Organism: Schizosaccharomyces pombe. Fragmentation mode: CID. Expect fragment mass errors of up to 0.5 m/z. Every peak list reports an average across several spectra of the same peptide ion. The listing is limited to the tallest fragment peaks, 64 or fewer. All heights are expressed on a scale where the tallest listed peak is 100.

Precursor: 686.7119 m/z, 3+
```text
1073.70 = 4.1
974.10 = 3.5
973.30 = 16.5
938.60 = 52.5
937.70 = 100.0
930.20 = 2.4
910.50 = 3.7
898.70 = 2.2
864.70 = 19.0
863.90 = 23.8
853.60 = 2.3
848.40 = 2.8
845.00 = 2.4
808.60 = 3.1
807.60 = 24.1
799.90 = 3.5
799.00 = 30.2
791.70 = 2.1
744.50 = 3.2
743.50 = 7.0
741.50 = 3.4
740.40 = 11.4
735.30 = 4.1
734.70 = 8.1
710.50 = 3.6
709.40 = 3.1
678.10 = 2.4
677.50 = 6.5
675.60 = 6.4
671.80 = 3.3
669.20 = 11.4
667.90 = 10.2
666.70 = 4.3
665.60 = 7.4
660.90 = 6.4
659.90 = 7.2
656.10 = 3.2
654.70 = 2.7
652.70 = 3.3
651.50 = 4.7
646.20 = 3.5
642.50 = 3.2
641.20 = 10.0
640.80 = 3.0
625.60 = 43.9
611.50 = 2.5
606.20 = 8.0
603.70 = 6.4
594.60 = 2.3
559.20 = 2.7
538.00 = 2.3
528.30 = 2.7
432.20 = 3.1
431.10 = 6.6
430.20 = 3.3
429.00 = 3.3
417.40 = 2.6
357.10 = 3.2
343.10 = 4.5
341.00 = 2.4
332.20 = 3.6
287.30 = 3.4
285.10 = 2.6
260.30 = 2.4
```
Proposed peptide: LAFLQQFHYGIVYAFLK
How sure: very strong
Modified residues: none; Intensity explained: 49%; Bonds covered: 12 of 16; Order not fixed by the main ion series: Q6-F7, Y13-F15, L16-K17
Marked peaks: 260.30 y2; 332.20 b3; 625.60 y15^3; 641.20 y5; 659.90 b11^2; 709.40 b12^2; 740.40 y6; 741.50 y6 M+1; 743.50 y12^2; 807.60 y13^2; 848.40 b7; 853.60 y7; 863.90 y14^2; 910.50 y8; 937.70 y15^2; 973.30 y16^2; 1073.70 y9